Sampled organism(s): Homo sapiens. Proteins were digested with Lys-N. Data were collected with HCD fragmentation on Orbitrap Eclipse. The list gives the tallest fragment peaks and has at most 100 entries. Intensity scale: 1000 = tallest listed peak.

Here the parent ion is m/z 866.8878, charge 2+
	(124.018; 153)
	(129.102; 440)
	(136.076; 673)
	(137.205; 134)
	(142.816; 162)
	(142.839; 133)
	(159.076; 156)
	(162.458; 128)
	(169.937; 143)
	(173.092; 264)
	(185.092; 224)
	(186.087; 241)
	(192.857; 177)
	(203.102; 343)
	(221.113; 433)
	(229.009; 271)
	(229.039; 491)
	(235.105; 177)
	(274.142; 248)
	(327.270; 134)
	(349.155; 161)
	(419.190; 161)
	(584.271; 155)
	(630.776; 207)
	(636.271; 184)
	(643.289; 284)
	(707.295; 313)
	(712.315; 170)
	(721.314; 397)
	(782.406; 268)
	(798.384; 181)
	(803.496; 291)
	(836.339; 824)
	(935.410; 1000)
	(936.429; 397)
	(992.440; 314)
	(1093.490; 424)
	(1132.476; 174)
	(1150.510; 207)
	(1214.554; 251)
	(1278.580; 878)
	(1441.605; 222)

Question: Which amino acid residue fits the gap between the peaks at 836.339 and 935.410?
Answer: Between the peaks lies a gap of 99.071, matching valine (V), for which the residue mass is 99.068.

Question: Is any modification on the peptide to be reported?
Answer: Yes. On the peptide: oxidation on M4.

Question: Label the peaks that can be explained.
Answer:
221.11	y2 +TT
636.27	b6
707.30	b7 +A
836.34	b8 +E
935.41	b9 +V
992.44	b10 +G
1093.49	b11 +T
1150.51	b12 +G
1278.58	b13 +Q
1441.61	b14 +Y
721.31	b14^2+
203.10	y2-H2O
274.14	y3-H2O
1132.48	b12-H2O
630.78	b13-H2O^2+
712.32	b14-H2O^2+
159.08	SA internal
173.09	AT internal
186.09	GQ internal
136.08	imm. Y

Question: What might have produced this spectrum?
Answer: KDSM[Oxidation]SAAEVGTGQYATT - 0.99

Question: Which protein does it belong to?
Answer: Isoform 2 of Band 4.1-like protein 3 (EPB41L3, Q9Y2J2-2), residues 458 to 474; it is shared, with other genes numbering 1.

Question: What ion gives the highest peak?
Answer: It is b9 at m/z 935.410: the first 9 residues (KDSMSAAEV), charge 1+.